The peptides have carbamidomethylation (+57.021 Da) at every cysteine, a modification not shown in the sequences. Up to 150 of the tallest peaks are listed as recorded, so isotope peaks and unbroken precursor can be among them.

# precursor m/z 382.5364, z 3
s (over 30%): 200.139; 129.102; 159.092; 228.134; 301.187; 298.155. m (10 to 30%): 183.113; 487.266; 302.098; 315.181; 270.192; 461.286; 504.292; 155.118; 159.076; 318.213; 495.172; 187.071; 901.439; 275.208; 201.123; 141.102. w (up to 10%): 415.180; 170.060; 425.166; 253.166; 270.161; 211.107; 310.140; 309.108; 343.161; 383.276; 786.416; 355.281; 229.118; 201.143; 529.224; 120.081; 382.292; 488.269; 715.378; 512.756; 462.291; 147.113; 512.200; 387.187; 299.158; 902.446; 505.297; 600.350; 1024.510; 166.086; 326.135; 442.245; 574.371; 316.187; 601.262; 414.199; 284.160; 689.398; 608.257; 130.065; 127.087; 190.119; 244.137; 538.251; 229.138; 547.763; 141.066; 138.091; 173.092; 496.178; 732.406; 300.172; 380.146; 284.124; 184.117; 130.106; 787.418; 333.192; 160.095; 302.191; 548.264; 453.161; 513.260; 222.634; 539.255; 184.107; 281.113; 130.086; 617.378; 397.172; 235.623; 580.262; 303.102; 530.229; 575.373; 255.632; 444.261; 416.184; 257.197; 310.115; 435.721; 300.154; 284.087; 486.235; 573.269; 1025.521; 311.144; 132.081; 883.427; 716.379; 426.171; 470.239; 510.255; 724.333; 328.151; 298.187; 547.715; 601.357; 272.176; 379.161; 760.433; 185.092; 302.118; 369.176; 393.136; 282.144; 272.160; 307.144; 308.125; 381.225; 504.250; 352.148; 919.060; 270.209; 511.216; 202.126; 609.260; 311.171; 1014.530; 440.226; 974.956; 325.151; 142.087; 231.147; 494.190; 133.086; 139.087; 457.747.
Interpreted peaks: y1 = 147.113 | y2 = 318.213 | y3 = 504.292 | y4 = 617.378 | y5 = 732.406 | b2 = 228.134 | b3 = 343.161 | b4 = 414.199 | b5 = 529.224 | y1-H2O = 129.102 | y1-NH3 = 130.086 | y2-NH3 = 301.187 | y3-NH3 = 487.266 | y3-NH3^2 = 244.137 | y4-NH3 = 600.350 | y5-NH3 = 715.378 | y6-NH3 = 786.416 | y7-NH3 = 901.439 | y8-NH3 = 1014.530 | b2-NH3 = 211.107 | b3-H2O = 325.151 | b3-NH3 = 326.135 | b4-NH3 = 397.172 | b5-H2O = 511.216 | b5-NH3 = 512.200 | a2 = 200.139 | DA-CO internal = 159.076 | DA internal = 187.071 | LD-CO internal = 201.123 | LD internal = 229.118 | IW-CO internal = 272.176 | LDA internal = 300.154 | IW internal = 300.172 | DAD internal = 302.098 | LDAD internal = 415.180 | ADIW internal = 486.235 | Imm-W = 159.092 | y1-H2O iso1 = 130.106 | Imm-W iso1 = 160.095 | a2 iso1 = 201.143 | LD-CO internal iso1 = 202.126 | b2 iso1 = 229.138 | y2-NH3 iso1 = 302.191 | DAD internal iso1 = 303.102 | LDAD internal iso1 = 416.184 | y3-NH3 iso1 = 488.269 | y3 iso1 = 505.297 | b5 iso1 = 530.229 | y4-NH3 iso1 = 601.357 | y5-NH3 iso1 = 716.379 | y6-NH3 iso1 = 787.418 | y7-NH3 iso1 = 902.446
Call: NLDADIWK[+43.0058]K, 90%
Molecular formula: C51H80N14O16 | Precursor error: -0.3 ppm | Order not shown by the fragments: N1-L2

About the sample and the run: The digesting enzyme was trypsin. Instrument: Orbitrap Exploris 480, HCD.